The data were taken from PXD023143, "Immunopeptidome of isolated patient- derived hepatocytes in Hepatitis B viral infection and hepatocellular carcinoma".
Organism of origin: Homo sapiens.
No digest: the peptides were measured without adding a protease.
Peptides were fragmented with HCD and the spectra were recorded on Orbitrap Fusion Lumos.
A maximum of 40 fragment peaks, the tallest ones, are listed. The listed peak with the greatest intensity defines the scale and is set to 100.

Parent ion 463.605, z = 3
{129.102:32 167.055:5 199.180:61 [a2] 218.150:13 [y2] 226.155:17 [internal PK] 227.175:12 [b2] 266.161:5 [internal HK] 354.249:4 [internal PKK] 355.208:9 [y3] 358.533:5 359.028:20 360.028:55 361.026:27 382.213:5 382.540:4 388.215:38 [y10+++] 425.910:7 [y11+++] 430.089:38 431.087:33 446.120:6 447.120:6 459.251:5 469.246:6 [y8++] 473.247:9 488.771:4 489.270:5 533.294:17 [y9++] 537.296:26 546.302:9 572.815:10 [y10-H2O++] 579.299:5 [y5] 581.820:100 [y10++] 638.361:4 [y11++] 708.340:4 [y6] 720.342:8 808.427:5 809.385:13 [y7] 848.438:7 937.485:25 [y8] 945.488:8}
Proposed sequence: LLPKKTESHHKA
Estimated probability: 99%
Formula: C62H105N19O17; Monoisotopic mass: 1387.7936 Da; Share of listed intensity explained: 52%; Neutral mass: 1387.793 Da; Residues whose order the peaks leave open: S8-H9, K11-A12